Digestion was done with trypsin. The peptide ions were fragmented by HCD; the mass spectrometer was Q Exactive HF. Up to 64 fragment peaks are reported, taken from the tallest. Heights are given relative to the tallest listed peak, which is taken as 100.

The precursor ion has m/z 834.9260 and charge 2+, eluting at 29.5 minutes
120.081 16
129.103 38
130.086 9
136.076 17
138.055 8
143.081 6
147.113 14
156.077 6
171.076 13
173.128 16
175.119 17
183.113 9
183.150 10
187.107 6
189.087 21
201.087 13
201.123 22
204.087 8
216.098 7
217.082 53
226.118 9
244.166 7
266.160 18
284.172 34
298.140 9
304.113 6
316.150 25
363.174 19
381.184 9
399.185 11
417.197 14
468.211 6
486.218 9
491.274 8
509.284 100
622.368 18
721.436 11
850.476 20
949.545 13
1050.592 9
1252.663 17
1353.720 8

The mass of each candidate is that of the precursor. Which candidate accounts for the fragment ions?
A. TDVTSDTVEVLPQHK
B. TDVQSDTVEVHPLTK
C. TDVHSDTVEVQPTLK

Candidate A.

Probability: 99%
Marked peaks:
y_4 509.284
b_2 217.082
y_1-H2O 129.103
y_2 284.172
b_3 316.150
int VT 201.123
a_2 189.087
y_7 850.476
y_2-H2O 266.160
y_5 622.368
y_11 1252.663
int VT-CO 173.128
y_1 147.113
b_4 417.197
y_8 949.545
y_6 721.436
b_4-H2O 399.185
y_1-NH3 130.086
b_3-H2O 298.140
b_5-H2O 486.218
int VT-H2O 183.113
y_9 1050.592
int PQ 226.118
y_4-H2O 491.274
int TSD 304.113